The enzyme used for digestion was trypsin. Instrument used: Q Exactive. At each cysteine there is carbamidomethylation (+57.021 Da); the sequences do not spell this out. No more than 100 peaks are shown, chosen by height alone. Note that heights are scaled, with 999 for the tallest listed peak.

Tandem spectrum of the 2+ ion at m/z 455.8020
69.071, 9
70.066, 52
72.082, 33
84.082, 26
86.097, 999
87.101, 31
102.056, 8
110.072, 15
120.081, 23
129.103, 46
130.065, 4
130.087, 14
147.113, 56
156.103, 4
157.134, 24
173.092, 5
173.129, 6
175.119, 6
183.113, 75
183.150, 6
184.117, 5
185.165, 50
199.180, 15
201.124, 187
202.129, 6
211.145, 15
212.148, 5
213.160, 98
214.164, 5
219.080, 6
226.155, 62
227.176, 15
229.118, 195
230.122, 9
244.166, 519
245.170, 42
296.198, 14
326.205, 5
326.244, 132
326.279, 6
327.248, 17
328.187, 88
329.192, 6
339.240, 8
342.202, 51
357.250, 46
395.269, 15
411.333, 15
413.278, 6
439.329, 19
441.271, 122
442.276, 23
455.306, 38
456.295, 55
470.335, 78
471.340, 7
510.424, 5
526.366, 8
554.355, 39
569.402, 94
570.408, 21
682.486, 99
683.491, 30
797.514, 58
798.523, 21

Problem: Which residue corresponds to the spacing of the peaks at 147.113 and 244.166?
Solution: The gap amounts to 97.053; the matching residue is proline (P) at residue mass 97.053.

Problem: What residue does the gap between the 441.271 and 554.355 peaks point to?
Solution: Observed difference: 113.084. Matching residue: leucine or isoleucine (L/I). Residue mass: 113.084.

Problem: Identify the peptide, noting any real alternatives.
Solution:
1. LDIVLIPK - secure, 99%

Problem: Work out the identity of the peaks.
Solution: 70.066 = immonium P, 72.082 = immonium V, 84.082 = immonium K-NH3, 86.097 = immonium L/I, 87.101 = immonium L/I iso1, 129.103 = y1-H2O, 130.087 = y1-NH3, 147.113 = y1, 183.150 = int. IP-CO, 185.165 = int. IV-CO, 199.180 = int. LI-CO, 201.124 = a2, 202.129 = a2 iso1, 211.145 = int. IP, 212.148 = int. IP iso1, 213.160 = int. IV, 214.164 = int. IV iso1, 226.155 = y2-H2O, 227.176 = int. LI, 229.118 = b2, 230.122 = b2 iso1, 244.166 = y2, 245.170 = y2 iso1, 326.244 = int. IVL, 327.248 = int. IVL iso1, 328.187 = int. DIV, 329.192 = int. DIV iso1, 339.240 = y3-H2O, 342.202 = b3, 357.250 = y3, 413.278 = a4, 439.329 = int. IVLI, 441.271 = b4, 442.276 = b4 iso1, 470.335 = y4, 471.340 = y4 iso1, 554.355 = b5, 569.402 = y5, 570.408 = y5 iso1, 682.486 = y6, 683.491 = y6 iso1, 797.514 = y7, 798.523 = y7 iso1

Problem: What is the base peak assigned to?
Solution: The peak at m/z 86.097 is the ion immonium L/I, which here means the immonium ion of leucine or isoleucine.

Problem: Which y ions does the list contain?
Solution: y1, y2, y3, y4, y5, y6 and y7.